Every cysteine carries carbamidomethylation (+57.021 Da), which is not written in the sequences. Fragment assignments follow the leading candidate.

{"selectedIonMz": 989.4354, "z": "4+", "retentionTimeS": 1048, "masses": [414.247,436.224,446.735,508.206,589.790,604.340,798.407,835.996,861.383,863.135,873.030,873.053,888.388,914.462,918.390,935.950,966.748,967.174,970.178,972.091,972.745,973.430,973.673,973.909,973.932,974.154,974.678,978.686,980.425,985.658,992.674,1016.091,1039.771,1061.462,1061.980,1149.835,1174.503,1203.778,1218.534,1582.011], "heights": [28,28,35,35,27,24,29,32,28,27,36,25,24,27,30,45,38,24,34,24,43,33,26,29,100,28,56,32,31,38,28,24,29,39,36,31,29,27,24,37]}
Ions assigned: 436.224 = y4 | 589.790 = y11++ | 1061.462 = y20++ | 873.030 = y24+++ | 972.091 = y27+++ | 1149.835 = y32+++ | 508.206 = b5 | 835.996 = b23+++ | 973.430 = parent-CH4SO++++ | 973.673 = parent-CH4SO++++ 13C | 973.932 = parent-CH4SO++++ 13C2
Peptide matches: {"TAM(+15.99)STPHVAEPAENEHDEQDENGAEASAELRADAM(+15.99)AK": "60%"}
Precursor neutral mass: 3953.712 Da

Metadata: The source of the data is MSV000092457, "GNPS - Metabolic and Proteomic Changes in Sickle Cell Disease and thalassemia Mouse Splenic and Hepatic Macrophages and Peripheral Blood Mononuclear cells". Derived from Mus musculus. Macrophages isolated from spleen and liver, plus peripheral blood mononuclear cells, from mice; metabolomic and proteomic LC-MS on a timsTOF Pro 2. Conditions of this sample: material: spleen macrophages; health: beta-thalassemia; genotype: Hbbth3/+ (heterozygous beta1/beta2 globin deletion). Enzymatic digestion was performed using trypsin. Measurements were performed with timsTOF Pro 2 as the instrument.